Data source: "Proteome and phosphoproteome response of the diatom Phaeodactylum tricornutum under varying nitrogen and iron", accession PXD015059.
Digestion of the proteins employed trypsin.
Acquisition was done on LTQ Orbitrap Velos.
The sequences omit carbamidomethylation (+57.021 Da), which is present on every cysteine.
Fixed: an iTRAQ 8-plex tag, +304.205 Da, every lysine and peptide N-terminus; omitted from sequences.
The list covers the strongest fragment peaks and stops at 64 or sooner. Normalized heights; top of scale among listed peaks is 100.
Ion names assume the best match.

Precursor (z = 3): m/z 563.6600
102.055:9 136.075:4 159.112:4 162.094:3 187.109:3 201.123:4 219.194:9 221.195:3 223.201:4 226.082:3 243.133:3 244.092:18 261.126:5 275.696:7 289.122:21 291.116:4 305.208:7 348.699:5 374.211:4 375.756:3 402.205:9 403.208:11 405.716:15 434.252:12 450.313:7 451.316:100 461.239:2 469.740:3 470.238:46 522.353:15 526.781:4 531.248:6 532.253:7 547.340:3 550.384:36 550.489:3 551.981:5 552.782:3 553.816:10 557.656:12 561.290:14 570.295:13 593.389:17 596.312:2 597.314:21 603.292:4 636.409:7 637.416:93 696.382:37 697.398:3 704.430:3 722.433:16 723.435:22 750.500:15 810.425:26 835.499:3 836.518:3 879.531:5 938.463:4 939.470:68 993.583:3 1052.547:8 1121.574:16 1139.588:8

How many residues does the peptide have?
Peptide length = 9 residues.

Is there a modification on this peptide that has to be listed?
No reportable modification.

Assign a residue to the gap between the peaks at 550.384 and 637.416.
Gap of 87.032 observed, consistent with residue mass 87.032 for serine (S).

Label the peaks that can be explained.
451.316 is y1, 550.384 is y2, 275.696 is y2²⁺, 637.416 is y3, 750.500 is y4, 375.756 is y4²⁺, 879.531 is y5, 993.583 is y6, 434.252 is b1, 597.314 is b2, 696.382 is b3, 810.425 is b4, 939.470 is b5, 1052.547 is b6, 1139.588 is b7, 1121.574 is b7-H2O, 557.656 is precursor-H2O³⁺, 201.123 is int. LS, 226.082 is int. NE-H2O, 243.133 is int. EL, 244.092 is int. NE, 102.055 is immonium E, 136.075 is immonium Y

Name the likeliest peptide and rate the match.
EYVNELSVK
Confidence: firm